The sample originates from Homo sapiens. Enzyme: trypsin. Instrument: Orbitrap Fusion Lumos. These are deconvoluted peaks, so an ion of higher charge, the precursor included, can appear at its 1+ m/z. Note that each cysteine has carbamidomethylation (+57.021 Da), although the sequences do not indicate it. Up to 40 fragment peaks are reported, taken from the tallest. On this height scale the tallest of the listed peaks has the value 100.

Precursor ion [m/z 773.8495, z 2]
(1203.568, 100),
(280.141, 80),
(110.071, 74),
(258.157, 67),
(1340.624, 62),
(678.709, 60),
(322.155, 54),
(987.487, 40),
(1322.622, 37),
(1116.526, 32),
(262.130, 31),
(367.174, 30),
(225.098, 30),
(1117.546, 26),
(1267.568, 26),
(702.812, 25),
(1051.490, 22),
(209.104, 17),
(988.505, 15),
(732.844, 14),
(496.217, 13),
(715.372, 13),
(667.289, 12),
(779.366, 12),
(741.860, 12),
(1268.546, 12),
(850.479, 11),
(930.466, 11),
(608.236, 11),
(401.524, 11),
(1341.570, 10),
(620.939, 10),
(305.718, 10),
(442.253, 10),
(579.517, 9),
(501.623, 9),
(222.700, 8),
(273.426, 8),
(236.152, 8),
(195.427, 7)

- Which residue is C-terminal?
  Residue: arginine (R).

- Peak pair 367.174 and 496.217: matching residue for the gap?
  Gap 129.043: glutamate (E), residue mass 129.043.

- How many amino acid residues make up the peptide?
  A total of 15 residues.

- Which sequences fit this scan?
  #1 AAHSEGNTTAGLDM[Oxidation]R, probability 0.99

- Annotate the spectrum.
  110.071 -> imm(H) | 258.157 -> y2-CH4SO | 262.130 -> b3-H2O | 280.141 -> b3 | 322.155 -> y2 | 367.174 -> b4 | 496.217 -> b5 | 667.289 -> b7 | 702.812 -> y13++ | 715.372 -> y7-CH4SO | 779.366 -> y7 | 930.466 -> y9-CH4SO | 987.487 -> y10-CH4SO | 1051.490 -> y10 | 1116.526 -> y11-CH4SO | 1203.568 -> y12-CH4SO | 1267.568 -> y12 | 1340.624 -> y13-CH4SO

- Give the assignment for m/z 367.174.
  Ion: b4. m/z: 367.174. Corresponds to the first 4 residues (AAHS), charge 1+.

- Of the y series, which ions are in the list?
  y2, y7, y10, y12 and y13.

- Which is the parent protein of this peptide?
  T-complex protein 1 subunit beta (CCT2, P78371), residues 467 to 481.

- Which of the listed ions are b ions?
  b3, b4, b5 and b7.